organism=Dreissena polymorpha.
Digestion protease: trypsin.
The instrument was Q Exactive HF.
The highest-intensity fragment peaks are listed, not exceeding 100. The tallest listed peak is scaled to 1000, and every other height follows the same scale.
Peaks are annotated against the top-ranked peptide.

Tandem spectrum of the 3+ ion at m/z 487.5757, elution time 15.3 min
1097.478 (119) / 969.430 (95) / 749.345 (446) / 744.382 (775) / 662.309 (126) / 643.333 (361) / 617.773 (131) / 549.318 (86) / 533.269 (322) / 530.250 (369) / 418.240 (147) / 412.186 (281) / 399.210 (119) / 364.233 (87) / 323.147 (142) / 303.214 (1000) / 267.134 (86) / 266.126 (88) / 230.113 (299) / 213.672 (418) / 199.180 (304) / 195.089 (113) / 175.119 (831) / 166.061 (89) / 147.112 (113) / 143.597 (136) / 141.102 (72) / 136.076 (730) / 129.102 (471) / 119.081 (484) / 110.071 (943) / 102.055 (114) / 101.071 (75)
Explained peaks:
| m/z | ion |
|---|---|
| 303.214 | y2 |
| 110.071 | immonium H |
| 175.119 | y1 |
| 136.076 | immonium Y |
| 749.345 | y6 |
| 533.269 | y4 |
| 199.180 | a2 |
| 412.186 | y11+++ |
| 418.240 | y3 |
| 323.147 | y5-NH3++ |
| 143.597 | y2-NH3++ |
| 617.773 | y11++ |
| 662.309 | y5 |
| 1097.478 | y10 |
| 102.055 | immonium E |
| 195.089 | internal HG |
| 969.430 | y8 |
| 266.126 | internal HGA |
| 364.233 | b3 |
| 267.134 | y4++ |
| 549.318 | b6 |
Ranking:
1) IIHGAGYSEDDKR [very strong]
Mods: none
Formula: C62H97N19O22
Theoretical neutral mass: 1459.7056 Da
Precursor mass error: -0.2 ppm
Share of listed intensity explained: 63%
Backbone bonds with an ion: 10 of 12
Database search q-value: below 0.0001
Observed mass: 1459.705 Da
Order not fixed by the main ion series: G4-A5